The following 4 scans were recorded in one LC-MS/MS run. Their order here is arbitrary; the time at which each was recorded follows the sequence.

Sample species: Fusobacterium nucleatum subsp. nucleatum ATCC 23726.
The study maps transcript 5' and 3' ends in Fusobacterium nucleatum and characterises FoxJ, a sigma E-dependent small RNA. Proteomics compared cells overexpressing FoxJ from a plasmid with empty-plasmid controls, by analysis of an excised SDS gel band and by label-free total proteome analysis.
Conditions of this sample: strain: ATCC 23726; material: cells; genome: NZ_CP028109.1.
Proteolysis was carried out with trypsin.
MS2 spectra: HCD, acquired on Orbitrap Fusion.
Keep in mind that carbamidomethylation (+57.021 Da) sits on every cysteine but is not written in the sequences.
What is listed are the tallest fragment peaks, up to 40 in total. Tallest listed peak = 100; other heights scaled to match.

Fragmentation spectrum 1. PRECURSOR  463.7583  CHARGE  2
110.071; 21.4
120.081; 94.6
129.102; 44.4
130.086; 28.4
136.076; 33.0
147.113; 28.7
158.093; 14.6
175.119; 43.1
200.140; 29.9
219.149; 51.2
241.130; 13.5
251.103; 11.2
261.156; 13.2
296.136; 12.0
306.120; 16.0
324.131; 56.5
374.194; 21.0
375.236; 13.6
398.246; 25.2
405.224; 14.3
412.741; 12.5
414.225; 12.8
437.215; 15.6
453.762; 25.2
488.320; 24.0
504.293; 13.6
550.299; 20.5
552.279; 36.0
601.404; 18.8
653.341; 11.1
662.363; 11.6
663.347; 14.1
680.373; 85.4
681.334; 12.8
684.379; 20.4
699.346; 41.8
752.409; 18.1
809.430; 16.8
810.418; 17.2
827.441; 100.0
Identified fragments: y6 827.441 | F immonium 120.081 | y5 680.373 | a2 219.149 | y1-H2O 129.102 | y1 147.113 | y1-NH3 130.086 | y6-NH3 810.418 | y6-H2O 809.430 | internal FTR 405.224 | y5-NH3 663.347 | b4 504.293 | y6^2 414.225 | y5-H2O 662.363
Possible sequences:
1) VFTRFEK | very high
Retention time: 45.7 min

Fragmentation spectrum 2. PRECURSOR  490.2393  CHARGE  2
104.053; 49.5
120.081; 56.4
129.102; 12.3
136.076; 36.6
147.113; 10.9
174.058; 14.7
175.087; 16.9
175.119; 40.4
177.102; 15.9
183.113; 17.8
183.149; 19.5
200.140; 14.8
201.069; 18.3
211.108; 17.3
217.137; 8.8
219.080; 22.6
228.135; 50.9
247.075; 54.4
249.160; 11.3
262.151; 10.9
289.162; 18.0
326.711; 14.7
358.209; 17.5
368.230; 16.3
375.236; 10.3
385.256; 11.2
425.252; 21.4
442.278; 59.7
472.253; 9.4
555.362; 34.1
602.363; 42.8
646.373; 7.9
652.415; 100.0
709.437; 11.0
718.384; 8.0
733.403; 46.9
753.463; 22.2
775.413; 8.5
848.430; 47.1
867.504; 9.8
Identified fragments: b2 247.075 | M immonium 104.053 | y7 848.430 | y6 733.403 | y5 602.363 | y1 175.119 | a2 219.080 | y3-NH3 358.209 | y2 262.151 | y3 375.236 | y4-NH3 472.253
Possible sequences:
1) MDMLNLSR | very high
Looks chimeric with: LNTPIGPLR [z=2] - b2 228.135 | y3 385.256 | y4 442.278 | y5 555.362 | y6 652.415 | y7 753.463 | y8 867.504
Retention time: 75.3 min

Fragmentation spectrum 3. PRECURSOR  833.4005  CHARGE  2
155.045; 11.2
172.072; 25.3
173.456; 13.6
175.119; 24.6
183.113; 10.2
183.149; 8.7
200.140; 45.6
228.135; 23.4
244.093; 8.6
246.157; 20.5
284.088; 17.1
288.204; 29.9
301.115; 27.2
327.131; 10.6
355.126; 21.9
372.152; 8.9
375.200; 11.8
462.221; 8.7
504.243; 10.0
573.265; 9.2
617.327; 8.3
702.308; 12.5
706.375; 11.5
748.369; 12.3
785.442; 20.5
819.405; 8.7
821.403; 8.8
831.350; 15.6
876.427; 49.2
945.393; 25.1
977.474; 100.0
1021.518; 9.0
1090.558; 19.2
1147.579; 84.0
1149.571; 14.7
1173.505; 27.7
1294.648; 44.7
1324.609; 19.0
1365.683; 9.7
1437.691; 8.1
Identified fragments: y9 977.474 | y11 1147.579 | y8 876.427 | y12 1294.648 | b3 301.115 | b2 172.072 | y1 175.119 | b4-NH3 355.126 | y2 246.157 | y10 1090.558 | b3-NH3 284.088 | y6 748.369 | y3 375.200 | b2-NH3 155.045 | y4 504.243 | y13 1365.683 | b4 372.152 | y7 819.405 | internal NE 244.093 | y5 617.327
Possible sequences:
1) GNEAFGITGAMIEEAR | very high
Looks chimeric with: NIIGDMTVDETLTSR [z=2] - b2 228.135 | y6 706.375 | y7 821.403 | y9 1021.518 | y12 1324.609 | y13 1437.691
Retention time: 95.3 min

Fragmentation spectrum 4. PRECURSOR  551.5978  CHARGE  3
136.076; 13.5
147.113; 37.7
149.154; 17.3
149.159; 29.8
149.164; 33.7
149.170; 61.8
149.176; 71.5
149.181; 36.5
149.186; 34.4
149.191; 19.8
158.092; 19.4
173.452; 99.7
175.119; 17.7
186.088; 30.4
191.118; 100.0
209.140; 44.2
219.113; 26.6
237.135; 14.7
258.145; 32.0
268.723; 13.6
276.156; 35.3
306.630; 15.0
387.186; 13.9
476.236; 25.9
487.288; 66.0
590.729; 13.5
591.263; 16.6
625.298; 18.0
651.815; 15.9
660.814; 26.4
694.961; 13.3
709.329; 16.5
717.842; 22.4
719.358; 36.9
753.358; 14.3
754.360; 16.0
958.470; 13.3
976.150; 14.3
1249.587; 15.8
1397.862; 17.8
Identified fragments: a2 191.118 | y1 147.113 | y6 719.358 | y2 276.156 | y2-H2O 258.145 | b2 219.113 | y12^2 660.814 | y4 476.236 | y13^2 717.842 | y11^2 625.298 | y5 591.263 | y13-NH3^2 709.329 | y12-H2O^2 651.815 | y11 1249.587 | y14^2 753.358 | y3-H2O 387.186
Possible sequences:
1) FANASDAEKKDAEEK | very high
Retention time: 30.7 min